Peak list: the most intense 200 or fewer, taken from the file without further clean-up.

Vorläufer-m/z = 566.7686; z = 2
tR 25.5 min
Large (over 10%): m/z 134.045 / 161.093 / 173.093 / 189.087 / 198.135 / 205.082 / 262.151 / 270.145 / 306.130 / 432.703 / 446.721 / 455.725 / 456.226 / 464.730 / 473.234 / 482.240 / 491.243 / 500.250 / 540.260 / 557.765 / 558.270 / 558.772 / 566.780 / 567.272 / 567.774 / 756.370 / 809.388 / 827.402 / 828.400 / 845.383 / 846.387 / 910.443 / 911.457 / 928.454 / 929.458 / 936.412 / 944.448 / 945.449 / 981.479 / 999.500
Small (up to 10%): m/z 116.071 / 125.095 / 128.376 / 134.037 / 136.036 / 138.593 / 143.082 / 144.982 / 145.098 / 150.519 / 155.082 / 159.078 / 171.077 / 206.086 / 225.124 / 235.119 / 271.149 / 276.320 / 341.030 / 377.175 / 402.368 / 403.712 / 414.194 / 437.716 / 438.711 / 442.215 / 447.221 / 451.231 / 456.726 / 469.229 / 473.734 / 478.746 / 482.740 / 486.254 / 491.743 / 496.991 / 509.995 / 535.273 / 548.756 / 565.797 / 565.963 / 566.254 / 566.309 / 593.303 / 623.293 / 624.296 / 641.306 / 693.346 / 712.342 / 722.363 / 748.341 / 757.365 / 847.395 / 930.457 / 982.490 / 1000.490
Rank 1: STVPHAYATAD, firm, 99%
Modifications: none
Precursor error: +2.6 ppm
Observed mass: 1131.523 Da
Identified fragments: 134.045 -> y1, 205.082 -> y2, 306.130 -> y3, 845.383 -> y8, 944.448 -> y9, 189.087 -> b2, 593.303 -> b6, 756.370 -> b7, 827.402 -> b8, 928.454 -> b9, 464.730 -> b9(2+), 999.500 -> b10, 500.250 -> b10(2+), 171.077 -> b2-H2O, 270.145 -> b3-H2O, 809.388 -> b8-H2O, 910.443 -> b9-H2O, 455.725 -> b9-H2O(2+), 981.479 -> b10-H2O, 491.243 -> b10-H2O(2+), 161.093 -> a2, 557.765 -> parent-H2O(2+), 145.098 -> int AT-CO, 155.082 -> int AT-H2O, 173.093 -> int AT, 235.119 -> int PH, 540.260 -> int PHAYA, 641.306 -> int PHAYAT, 206.086 -> y2 iso1, 271.149 -> b3-H2O iso1, 456.226 -> b9-H2O(2+) iso1, 456.726 -> b9-H2O(2+) iso2, 491.743 -> b10-H2O(2+) iso1, 558.270 -> parent-H2O(2+) iso1, 558.772 -> parent-H2O(2+) iso2, 828.400 -> b8 iso1, 846.387 -> y8 iso1, 847.395 -> y8 iso2, 929.458 -> b9 iso1, 930.457 -> b9 iso2, 945.449 -> y9 iso1, 982.490 -> b10-H2O iso1

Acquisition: The specimen is from Homo sapiens. Fragmentation by HCD.